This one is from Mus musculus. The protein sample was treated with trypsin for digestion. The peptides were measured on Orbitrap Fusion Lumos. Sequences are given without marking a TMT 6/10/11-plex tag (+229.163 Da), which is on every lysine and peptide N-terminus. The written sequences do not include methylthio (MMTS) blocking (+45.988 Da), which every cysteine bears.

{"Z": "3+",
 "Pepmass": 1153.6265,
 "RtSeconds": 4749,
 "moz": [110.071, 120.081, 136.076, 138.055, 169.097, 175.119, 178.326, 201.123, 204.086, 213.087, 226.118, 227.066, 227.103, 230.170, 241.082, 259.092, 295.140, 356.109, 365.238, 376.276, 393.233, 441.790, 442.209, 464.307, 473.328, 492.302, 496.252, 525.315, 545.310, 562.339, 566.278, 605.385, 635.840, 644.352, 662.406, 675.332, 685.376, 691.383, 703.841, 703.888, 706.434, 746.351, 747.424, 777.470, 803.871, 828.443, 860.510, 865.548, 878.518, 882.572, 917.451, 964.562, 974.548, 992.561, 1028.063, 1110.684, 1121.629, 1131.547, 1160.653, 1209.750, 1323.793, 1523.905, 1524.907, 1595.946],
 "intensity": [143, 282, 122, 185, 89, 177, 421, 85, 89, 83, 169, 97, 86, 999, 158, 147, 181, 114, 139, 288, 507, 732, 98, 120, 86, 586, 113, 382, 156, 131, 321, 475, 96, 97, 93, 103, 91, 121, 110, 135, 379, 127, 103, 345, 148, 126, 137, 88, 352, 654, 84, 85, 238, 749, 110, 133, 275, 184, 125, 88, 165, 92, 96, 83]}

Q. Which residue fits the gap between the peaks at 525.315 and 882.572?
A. The gap comes to 357.257. The residue that fits is lysine (K) with a TMT 6/10/11-plex tag, residue mass 357.258.

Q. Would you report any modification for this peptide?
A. Yes: phosphorylation on S11.

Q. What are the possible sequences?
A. YVITATNPAGS[+79.9663]FVAYATVNVLDKPGPVR, 0.90; alternatively YVITATNPAGSFVAY[+79.9663]ATVNVLDKPGPVR, 0.05

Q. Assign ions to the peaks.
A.
| m/z | ion |
|---|---|
| 120.081 | imm. F |
| 136.076 | imm. Y |
| 169.097 | internal PA |
| 175.119 | y1 |
| 201.123 | internal TV |
| 226.118 | internal PAG |
| 230.170 | intact tag |
| 365.238 | a1 |
| 393.233 | b1 |
| 441.790 | y6 2+ |
| 464.307 | a2 |
| 492.302 | b2 |
| 525.315 | y5 |
| 605.385 | b3 |
| 662.406 | y10 2+ |
| 706.434 | b4 |
| 777.470 | b5 |
| 860.510 | b6-H2O |
| 865.548 | y6-NH3 |
| 878.518 | b6 |
| 882.572 | y6 |
| 964.562 | y16 2+ |
| 974.548 | b7-H2O |
| 992.561 | b7 |
| 1110.684 | y8 |
| 1160.653 | b9 |
| 1209.750 | y9 |
| 1323.793 | y10 |
| 1523.905 | y12 |
| 1524.907 | y12 isotope |

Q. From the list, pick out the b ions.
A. b1, b2, b3, b4, b5, b6, b7 and b9.

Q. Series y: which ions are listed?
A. y1, y5, y6, y8, y9, y10, y12 and y16.